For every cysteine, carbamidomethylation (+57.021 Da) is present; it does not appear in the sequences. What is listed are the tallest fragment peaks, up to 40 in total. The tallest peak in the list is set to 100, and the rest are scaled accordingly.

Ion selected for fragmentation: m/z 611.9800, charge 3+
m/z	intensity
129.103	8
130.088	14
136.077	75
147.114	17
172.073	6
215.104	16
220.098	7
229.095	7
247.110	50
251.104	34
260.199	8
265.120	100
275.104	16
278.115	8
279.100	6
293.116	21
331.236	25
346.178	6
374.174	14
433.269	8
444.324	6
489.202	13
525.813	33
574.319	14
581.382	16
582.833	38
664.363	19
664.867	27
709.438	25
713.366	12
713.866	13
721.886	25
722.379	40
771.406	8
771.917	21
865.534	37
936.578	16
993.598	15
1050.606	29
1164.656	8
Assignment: EYVDYNGGAGVQHIALK
Probability: 99%
Not ruled out: none
PTMs: none
Calculated mass: 1832.9057 Da
Error: +6.8 ppm
Explained intensity: 86%
Protein: 4-hydroxyphenylpyruvate dioxygenase (HPD, P32754)
Residues: 254-270
Taxon: Homo sapiens
Residues the ladder does not order: E1-Y2, G10-V11
Matched peaks:
m/z 129.10: y1-H2O+
m/z 130.09: y1-NH3+
m/z 136.08: immonium Y
m/z 147.11: y1+
m/z 172.07: int. NG
m/z 215.10: int. VD
m/z 229.10: int. NGG
m/z 251.10: int. DY-CO
m/z 260.20: y2+
m/z 265.12: a2+
m/z 275.10: b2-H2O+
m/z 278.12: int. YN
m/z 279.10: int. DY
m/z 293.12: b2+
m/z 331.24: y3+
m/z 374.17: b3-H2O+
m/z 433.27: y8++
m/z 444.32: y4+
m/z 489.20: b4-H2O+
m/z 525.81: y11++
m/z 574.32: y12-NH3++
m/z 581.38: y5+
m/z 582.83: y12++
m/z 664.36: y13++
m/z 664.87: y13++ iso1
m/z 709.44: y6+
m/z 713.37: y14-NH3++
m/z 713.87: y14-NH3++ iso1
m/z 721.89: y14++
m/z 771.41: y15++
m/z 865.53: y8+
m/z 936.58: y9+
m/z 993.60: y10+
m/z 1050.61: y11+
m/z 1164.66: y12+

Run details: The sample was taken from Homo sapiens. Fragmentation = HCD.